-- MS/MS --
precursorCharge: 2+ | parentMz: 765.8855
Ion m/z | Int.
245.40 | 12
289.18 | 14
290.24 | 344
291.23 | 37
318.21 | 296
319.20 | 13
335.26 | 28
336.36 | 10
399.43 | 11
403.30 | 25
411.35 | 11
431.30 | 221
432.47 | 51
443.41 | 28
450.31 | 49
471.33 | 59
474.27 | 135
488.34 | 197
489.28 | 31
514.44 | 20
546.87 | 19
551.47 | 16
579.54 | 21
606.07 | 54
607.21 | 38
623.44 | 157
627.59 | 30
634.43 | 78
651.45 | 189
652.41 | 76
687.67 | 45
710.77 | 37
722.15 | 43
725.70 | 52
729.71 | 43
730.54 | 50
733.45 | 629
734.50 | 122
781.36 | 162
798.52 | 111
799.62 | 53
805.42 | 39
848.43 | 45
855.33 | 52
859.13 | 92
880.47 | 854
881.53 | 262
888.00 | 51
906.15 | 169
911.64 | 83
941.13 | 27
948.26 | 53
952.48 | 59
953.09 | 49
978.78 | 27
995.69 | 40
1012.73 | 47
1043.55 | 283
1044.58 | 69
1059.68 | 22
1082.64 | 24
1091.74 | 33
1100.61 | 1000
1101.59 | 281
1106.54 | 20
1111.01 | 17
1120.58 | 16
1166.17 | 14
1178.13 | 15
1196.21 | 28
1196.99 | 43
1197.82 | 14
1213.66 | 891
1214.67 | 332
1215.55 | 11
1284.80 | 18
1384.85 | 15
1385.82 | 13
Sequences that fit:
* [+57.0215]-FLLGYFPWDSTK (confidence 0.70)
Observed mass: 1529.756 Da
Assigned peaks: 335.26 y(3), 450.31 y(4), 733.45 y(6), 880.47 y(7), 1043.55 y(8), 1100.61 y(9), 1213.66 y(10), 318.21 b(2), 431.30 b(3), 488.34 b(4), 651.45 b(5), 798.52 b(6), 1082.64 y(9)-H2O, 471.33 b(4)-NH3, 634.43 b(5)-NH3, 290.24 a(2), 403.30 a(3), 623.44 a(5), 432.47 b(3) isotope, 489.28 b(4) isotope, 652.41 b(5) isotope, 734.50 y(6) isotope, 799.62 b(6) isotope, 881.53 y(7) isotope, 1044.58 y(8) isotope, 1101.59 y(9) isotope, 1214.67 y(10) isotope

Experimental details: Species of origin: Homo sapiens. enzyme=trypsin. Acquisition instrument: LTQ Orbitrap Velos. Fragments were measured at unit resolution, so match them within 0.5 m/z.